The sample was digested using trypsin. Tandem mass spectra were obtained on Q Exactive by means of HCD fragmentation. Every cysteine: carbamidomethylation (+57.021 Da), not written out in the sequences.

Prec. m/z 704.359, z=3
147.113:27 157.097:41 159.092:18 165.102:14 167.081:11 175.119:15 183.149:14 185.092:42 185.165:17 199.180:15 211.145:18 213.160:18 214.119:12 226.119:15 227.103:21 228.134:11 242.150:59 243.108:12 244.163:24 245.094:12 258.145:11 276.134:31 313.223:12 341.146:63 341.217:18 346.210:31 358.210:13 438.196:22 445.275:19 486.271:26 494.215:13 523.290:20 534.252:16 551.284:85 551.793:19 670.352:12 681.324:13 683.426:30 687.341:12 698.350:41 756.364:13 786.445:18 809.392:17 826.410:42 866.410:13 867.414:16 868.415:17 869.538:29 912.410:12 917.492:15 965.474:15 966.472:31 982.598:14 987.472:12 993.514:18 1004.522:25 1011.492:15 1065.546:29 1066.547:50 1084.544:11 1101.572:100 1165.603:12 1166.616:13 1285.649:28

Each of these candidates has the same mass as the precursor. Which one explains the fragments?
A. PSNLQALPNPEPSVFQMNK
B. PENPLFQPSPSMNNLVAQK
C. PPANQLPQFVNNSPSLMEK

B, peptide PENPLFQPSPSMNNLVAQK. The b and y ion matches total 2 for A, 14 for B and 2 for C.

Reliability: very high
Fragment ions: y1 at 147.113 | int(PS-CO) at 157.097 | int(PS-H2O) at 167.081 | int(PL-CO) at 183.149 | int(PS) at 185.092 | int(LV-CO) at 185.165 | int(PL) at 211.145 | int(LV) at 213.160 | int(QP) at 226.119 | b2 at 227.103 | int(NL) at 228.134 | y2-NH3 at 258.145 | int(FQ) at 276.134 | b3 at 341.146 | y3 at 346.210 | int(PLF) at 358.210 | b4 at 438.196 | y4 at 445.275 | int(PLFQ) at 486.271 | a5 at 523.290 | b5-NH3 at 534.252 | b5 at 551.284 | a6 at 670.352 | b6-NH3 at 681.324 | b6 at 698.350 | y7 at 786.445 | b7-NH3 at 809.392 | b7 at 826.410 | y8 at 917.492 | y9 at 1004.522 | y10-NH3 at 1084.544 | y10 at 1101.572 | y12 at 1285.649